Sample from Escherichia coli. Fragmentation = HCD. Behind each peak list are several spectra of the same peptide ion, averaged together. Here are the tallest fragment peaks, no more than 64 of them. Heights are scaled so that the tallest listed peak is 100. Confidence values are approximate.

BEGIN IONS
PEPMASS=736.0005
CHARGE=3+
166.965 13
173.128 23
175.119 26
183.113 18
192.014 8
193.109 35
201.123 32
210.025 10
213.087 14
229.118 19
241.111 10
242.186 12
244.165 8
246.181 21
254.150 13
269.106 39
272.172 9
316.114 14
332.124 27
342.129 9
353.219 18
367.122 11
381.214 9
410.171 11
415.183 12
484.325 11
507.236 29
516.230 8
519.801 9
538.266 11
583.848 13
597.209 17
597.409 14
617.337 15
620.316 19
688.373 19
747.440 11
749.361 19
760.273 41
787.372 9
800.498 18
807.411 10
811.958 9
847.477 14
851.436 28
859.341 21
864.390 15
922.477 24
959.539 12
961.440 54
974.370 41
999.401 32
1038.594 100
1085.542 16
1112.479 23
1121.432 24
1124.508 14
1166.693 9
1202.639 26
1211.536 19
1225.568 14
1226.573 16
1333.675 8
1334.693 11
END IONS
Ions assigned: 175.119 -> y1 +R, 507.236 -> y5, 620.316 -> y6 +L, 749.361 -> y7 +E, 864.390 -> y8 +D, 961.440 -> y9 +P, 1124.508 -> y10 +Y, 1211.536 -> y11 +S, 381.214 -> b4, 183.113 -> a2, 353.219 -> a4
Hits:
1. Q(pyro)VGLENYAHSYPDELSGGMR, almost certain, 99%
PTMs: cyclisation to pyroglutamate on Q1
Molecular formula: C95H140N26O33S
Calculated monoisotopic mass: 2204.9797 Da
Species: Escherichia coli
Residues whose order the peaks leave open: Q1-L4, E5-H9, S16-M19